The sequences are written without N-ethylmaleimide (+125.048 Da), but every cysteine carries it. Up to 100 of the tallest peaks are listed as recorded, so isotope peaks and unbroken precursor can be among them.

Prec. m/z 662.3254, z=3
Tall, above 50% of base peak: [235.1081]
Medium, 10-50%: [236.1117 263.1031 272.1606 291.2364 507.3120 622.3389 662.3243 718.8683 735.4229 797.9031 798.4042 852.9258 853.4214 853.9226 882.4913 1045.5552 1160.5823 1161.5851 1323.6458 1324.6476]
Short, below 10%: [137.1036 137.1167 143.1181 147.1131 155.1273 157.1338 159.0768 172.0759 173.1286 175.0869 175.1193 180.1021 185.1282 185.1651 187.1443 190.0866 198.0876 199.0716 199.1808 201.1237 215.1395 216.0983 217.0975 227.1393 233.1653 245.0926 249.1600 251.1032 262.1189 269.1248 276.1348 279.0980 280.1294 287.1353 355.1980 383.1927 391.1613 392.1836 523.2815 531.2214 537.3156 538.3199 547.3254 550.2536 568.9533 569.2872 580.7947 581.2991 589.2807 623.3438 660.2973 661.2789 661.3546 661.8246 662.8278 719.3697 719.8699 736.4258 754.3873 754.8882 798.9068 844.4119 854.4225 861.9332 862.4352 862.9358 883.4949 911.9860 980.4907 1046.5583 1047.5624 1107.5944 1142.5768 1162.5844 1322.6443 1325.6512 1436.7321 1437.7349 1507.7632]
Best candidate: DFQSALYDYFIDTDK[+8.0142]K[+8.0142] - very high
Modified residues: a heavy SILAC label on K15 and a heavy SILAC label on K16
Elemental formula: C79[13C]12H129N15[15N]4O30
Matched intensity: 79%
Observed mass: 1983.954 Da
Order not shown by the fragments: D1-F2, T13-D14
Identified fragments:
137.12 y1-H2O
155.13 y1
157.13 internal-AL-CO
159.08 internal-SA
185.13 internal-AL
198.09 internal-QS-H2O
216.10 internal-QS
235.11 a2
236.11 a2 isotope
245.09 b2-H2O
251.10 internal-YD-CO
263.10 b2
269.12 internal-QSA-H2O
272.16 internal-SAL
276.13 internal-FQ
279.10 internal-YD
287.14 internal-QSA
291.24 y2
391.16 b3
392.18 internal-LYD
507.31 y4
523.28 y8++
531.22 b5-H2O
580.79 y9++
581.30 y9++ isotope
622.34 y5
623.34 y5 isotope
662.32 precursor+++
718.87 y11++
719.37 y11++ isotope
719.87 y11++ 2nd isotope
735.42 y6
736.43 y6 isotope
754.39 y12++
754.89 y12++ isotope
797.90 y13++
798.40 y13++ isotope
798.91 y13++ 2nd isotope
852.93 y14-H2O++
853.42 y14-NH3++
853.92 y14-NH3++ isotope
854.42 y14-NH3++ 2nd isotope
861.93 y14++
862.44 y14++ isotope
862.94 y14++ 2nd isotope
882.49 y7
883.49 y7 isotope
1045.56 y8
1046.56 y8 isotope
1047.56 y8 2nd isotope
1142.58 y9-H2O
1160.58 y9
1161.59 y9 isotope
1162.58 y9 2nd isotope
1323.65 y10
1324.65 y10 isotope
1325.65 y10 2nd isotope
1436.73 y11
1437.73 y11 isotope
1507.76 y12

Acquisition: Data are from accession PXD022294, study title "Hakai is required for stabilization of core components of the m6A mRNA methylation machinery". Material from Drosophila melanogaster was analysed. Experimental condition: strain: S2R+; material: cells; silac mix: Hakai knockdown (heavy) vs lacZ control knockdown (light), forward. Enzymatic digestion was performed using trypsin. The fragmentation method was HCD, and the measurements were made on Q Exactive Plus.